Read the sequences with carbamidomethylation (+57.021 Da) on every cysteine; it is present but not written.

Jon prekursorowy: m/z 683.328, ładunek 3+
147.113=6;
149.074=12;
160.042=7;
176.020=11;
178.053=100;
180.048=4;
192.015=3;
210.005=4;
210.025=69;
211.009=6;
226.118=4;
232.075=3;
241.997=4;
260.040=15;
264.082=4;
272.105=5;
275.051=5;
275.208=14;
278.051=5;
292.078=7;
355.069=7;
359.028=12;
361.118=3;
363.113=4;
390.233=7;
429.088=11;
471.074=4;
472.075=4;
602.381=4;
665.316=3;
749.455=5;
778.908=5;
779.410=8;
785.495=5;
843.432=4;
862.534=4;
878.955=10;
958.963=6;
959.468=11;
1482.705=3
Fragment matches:
147.113  y1
264.082  a2
275.208  y2
292.078  b2
363.113  b3
390.233  y3
602.381  y5
749.455  y6
778.908  y12^2+
779.410  y12^2+ isotope
843.432  y13^2+
862.534  y7
878.955  y14^2+
958.963  y15^2+
959.468  y15^2+ isotope
Interpretation: MCAEYENCKLFLVDKK (high)
Molecular formula: C89H142N22O27S3
Calculated mass: 2046.9577 Da
Explained intensity: 24%
Residues the ladder does not order: Y5-K9, L12-V13

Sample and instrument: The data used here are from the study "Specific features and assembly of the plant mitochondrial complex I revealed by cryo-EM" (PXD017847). Sample organism: Brassica oleracea var. botrytis. Structural study of plant mitochondrial complex I from cauliflower by cryo-electron microscopy, including the carbonic anhydrase domain and an assembly intermediate bound to GLDH. Shotgun proteomics of the purified complex I fraction was used to confirm its protein composition; a single run was deposited. The mass spectrometer was Q Exactive.